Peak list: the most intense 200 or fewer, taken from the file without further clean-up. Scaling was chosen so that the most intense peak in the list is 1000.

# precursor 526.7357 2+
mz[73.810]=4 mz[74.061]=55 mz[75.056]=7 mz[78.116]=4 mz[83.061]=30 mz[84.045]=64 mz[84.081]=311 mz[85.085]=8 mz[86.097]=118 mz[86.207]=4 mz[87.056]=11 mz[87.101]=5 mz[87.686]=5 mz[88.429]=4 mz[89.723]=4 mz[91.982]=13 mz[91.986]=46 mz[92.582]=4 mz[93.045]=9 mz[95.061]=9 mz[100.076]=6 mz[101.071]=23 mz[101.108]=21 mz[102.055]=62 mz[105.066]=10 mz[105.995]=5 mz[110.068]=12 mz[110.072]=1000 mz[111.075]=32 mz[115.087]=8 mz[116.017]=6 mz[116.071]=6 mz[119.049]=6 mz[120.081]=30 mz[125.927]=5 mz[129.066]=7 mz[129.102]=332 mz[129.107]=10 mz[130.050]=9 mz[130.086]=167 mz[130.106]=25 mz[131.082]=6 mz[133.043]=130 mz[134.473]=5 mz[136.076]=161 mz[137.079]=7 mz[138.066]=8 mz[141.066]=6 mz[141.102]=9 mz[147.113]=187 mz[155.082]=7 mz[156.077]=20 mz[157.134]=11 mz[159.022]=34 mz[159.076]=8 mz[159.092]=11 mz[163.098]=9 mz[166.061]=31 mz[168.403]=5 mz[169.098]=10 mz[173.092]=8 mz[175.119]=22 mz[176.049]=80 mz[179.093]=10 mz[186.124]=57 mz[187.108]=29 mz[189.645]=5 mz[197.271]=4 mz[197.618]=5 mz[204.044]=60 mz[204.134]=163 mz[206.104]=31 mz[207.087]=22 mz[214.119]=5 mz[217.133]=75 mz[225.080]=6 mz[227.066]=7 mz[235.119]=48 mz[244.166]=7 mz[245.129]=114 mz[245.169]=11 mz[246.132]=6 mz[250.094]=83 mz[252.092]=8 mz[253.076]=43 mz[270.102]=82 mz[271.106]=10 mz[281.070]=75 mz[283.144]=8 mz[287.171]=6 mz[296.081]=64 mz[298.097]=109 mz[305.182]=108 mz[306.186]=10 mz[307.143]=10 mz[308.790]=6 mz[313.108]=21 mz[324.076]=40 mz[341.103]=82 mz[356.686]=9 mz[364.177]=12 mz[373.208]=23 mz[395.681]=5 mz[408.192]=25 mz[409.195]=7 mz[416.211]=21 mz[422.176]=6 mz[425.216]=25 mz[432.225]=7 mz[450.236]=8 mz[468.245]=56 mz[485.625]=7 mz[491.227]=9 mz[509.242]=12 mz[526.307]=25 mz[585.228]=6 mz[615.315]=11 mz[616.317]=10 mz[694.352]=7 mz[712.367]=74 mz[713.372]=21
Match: [Carbamyl]-C[Carbamidomethyl]HPFYTGK
Assignment confidence: 0.90
PTMs: carbamylation on the N-terminus and carbamidomethylation on C1 | Formula: C47H65N13O13S | Mass error: +2.2 ppm | Cleavages seen: 7 of 7 | Species: Vibrio anguillarum | Observed mass: 1051.457 Da
Fragment assignments:
* 110.07 = imm(H)
* 129.10 = y(1)-H2O
* 84.08 = imm(K-NH3)
* 147.11 = y(1)
* 130.09 = y(1)-NH3
* 204.13 = y(2)
* 136.08 = imm(Y)
* 133.04 = imm(C(cam))
* 245.13 = int(PF)
* 305.18 = y(3)
* 341.10 = b(2)
* 176.05 = a(1)
* 217.13 = int(PF-CO)
* 712.37 = y(6)
* 204.04 = b(1)
* 186.12 = y(2)-H2O
* 468.25 = y(4)
* 74.06 = imm(T)
* 235.12 = int(HP)
* 111.08 = imm(H) isotope
* 120.08 = imm(F)
* 187.11 = y(2)-NH3
* 408.19 = int(PFY)
* 425.22 = y(7) 2+
* 101.11 = imm(K)
* 713.37 = y(6) isotope
* 313.11 = a(2)
* 416.21 = y(7)-H2O 2+
* 509.24 = int(PFYT)
* 615.32 = y(5)
* 306.19 = y(3) isotope
* 356.69 = y(6) 2+
* 450.24 = y(4)-H2O
* 159.08 = int(TG)
* 85.09 = imm(K-NH3) isotope
* 137.08 = imm(Y) isotope
* 409.20 = int(PFY) isotope
* 694.35 = y(6)-H2O
* 131.08 = int(TG-CO)
* 585.23 = b(4)
* 287.17 = y(3)-H2O
* 141.07 = int(TG-H2O)
* 246.13 = int(PF) isotope

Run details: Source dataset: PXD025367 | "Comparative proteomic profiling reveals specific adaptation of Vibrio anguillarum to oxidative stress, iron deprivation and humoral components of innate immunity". The biological source of the sample is Vibrio anguillarum. The proteins had been digested by trypsin. Data were collected with HCD fragmentation on Q Exactive.